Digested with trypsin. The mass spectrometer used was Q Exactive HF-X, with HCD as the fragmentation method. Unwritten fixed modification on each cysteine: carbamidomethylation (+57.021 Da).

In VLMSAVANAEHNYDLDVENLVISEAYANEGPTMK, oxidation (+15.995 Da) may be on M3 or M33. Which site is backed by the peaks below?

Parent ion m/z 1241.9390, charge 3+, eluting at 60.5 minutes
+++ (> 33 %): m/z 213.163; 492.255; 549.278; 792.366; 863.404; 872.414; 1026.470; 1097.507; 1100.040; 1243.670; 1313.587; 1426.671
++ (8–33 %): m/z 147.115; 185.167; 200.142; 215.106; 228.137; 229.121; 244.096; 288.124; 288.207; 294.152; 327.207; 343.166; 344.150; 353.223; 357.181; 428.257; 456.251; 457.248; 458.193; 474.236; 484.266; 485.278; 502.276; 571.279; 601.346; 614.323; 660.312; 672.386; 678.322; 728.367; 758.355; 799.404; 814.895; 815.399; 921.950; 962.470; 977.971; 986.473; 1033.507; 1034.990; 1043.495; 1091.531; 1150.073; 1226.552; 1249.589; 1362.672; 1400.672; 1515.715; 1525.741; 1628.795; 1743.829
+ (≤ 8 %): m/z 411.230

The observation of y4 at 492.255, y5 at 549.278 and b20²⁺ at 1100.040 is consistent with M33 and inconsistent with M3. The site of modification is M33; the peptide is VLMSAVANAEHNYDLDVENLVISEAYANEGPTM[+15.9949]K.

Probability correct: 99%
Annotation:
147.115  y1
294.152  y2
492.255  y4
549.278  y5
678.322  y6
792.366  y7
863.404  y8
1026.470  y9
1097.507  y10
1226.552  y11
1313.587  y12
1426.671  y13
1525.741  y14
213.163  b2
502.276  b5
601.346  b6
672.386  b7
1400.672  b13
1515.715  b14
758.355  b14²⁺
1628.795  b15
814.895  b15²⁺
1743.829  b16
872.414  b16²⁺
921.950  b17²⁺
986.473  b18²⁺
1043.495  b19²⁺
1100.040  b20²⁺
428.257  y4-CH4SO
485.278  y5-CH4SO
614.323  y6-CH4SO
660.312  y6-H2O
728.367  y7-CH4SO
799.404  y8-CH4SO
962.470  y9-CH4SO
1033.507  y10-CH4SO
1249.589  y12-CH4SO
1362.672  y13-CH4SO
484.266  b5-H2O
1034.990  b19-NH3²⁺
1091.531  b20-NH3²⁺
185.167  a2
200.142  int NL-CO
215.106  int DV
228.137  int NL
229.121  int DL
244.096  int EN
288.124  int SEA
327.207  int NLV
343.166  int VEN
344.150  int DLD
357.181  int ENL
456.251  int VENL
458.193  int DVEN
815.399  b15²⁺ M+1